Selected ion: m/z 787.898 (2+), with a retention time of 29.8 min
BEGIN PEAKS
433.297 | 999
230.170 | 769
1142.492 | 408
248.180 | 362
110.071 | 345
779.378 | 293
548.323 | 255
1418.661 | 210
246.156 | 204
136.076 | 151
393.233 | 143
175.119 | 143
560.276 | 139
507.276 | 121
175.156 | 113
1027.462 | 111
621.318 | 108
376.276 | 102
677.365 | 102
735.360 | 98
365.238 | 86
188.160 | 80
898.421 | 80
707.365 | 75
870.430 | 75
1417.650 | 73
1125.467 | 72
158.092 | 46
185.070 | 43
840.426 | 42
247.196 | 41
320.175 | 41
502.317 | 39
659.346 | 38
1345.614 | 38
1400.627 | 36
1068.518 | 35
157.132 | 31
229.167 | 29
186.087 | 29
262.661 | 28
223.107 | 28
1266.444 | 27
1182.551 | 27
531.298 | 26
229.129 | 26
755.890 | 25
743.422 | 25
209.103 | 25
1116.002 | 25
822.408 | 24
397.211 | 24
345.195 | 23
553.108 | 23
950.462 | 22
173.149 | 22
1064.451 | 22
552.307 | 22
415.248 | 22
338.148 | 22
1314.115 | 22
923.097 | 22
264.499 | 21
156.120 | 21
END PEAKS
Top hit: (tmt)-YNNNYEN(deam)GK(tmt), probability 99%
Matched intensity: 63%
Bond coverage: 8 of 8
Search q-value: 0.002
Organism: Plasmodium falciparum
Neutral mass: 1573.781 Da
Peak identities:
Y immonium: 136.076
tag ion: 230.170
a1: 365.238
y1: 376.276
b1: 393.233
y2: 433.297
b2: 507.276
y3-NH3: 531.298
y3: 548.323
b3: 621.318
y4-H2O: 659.346
y4: 677.365
a4: 707.365
b4: 735.360
parent-NH3 2+: 779.378
y5-H2O: 822.408
y5: 840.426
a5: 870.430
b5: 898.421
b6: 1027.462
y7: 1068.518
b7-NH3: 1125.467
b7: 1142.492
y8: 1182.551

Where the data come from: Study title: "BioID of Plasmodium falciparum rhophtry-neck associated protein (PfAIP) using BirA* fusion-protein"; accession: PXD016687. Sample from Plasmodium falciparum. Sample conditions: material: schizont-infected erythrocytes; genotype: PfAIP-2xFKBP-GFP with mCherry-FRB-BirA* ligase; extract: streptavidin enrichment of biotinylated proteins; method: TMT labelling, nanoLC-MS/MS Q Exactive Plus, positive DDA; mixed samples: rapalog-treated and untreated. Proteins were digested with trypsin.